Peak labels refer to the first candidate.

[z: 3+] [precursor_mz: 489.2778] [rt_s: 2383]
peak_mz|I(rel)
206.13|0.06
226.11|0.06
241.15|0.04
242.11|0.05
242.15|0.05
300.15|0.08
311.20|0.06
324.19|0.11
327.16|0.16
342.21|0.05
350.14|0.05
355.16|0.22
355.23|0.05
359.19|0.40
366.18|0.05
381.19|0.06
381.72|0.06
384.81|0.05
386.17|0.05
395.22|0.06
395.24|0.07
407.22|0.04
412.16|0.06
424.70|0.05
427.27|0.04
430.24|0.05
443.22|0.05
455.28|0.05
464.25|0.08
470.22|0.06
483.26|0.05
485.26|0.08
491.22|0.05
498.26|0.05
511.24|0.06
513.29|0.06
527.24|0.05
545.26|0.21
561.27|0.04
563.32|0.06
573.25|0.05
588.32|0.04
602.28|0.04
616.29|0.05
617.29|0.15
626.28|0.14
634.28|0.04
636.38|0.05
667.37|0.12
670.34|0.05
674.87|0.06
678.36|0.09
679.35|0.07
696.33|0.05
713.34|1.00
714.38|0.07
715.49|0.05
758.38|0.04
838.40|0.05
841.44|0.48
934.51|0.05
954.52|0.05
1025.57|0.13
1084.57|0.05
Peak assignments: b3-H2O = 324.19 | y3 = 359.19 | y4-H2O = 470.22 | y10++ = 513.29 | y5-H2O = 527.24 | y5 = 545.26 | y6 = 616.29 | y13-H2O++ = 674.87 | y7 = 713.34 | y8 = 841.44 | y9 = 954.52 | y10 = 1025.57
Ranked matches:
- VELVAIKPAGEPDK: 99%
PTMs: none | Chemical formula: C66H112N16O21 | Bonds covered: 7 of 13 | Protein match: Uncharacterized LOC116054692 (LOC116054692, A0A8C9Y2M6) | Residues the ladder does not order: V1-V4, G10-E11, P12-K14

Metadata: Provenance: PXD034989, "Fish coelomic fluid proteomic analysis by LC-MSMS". Peptides were produced with trypsin as the protease. MS instrument: timsTOF Pro.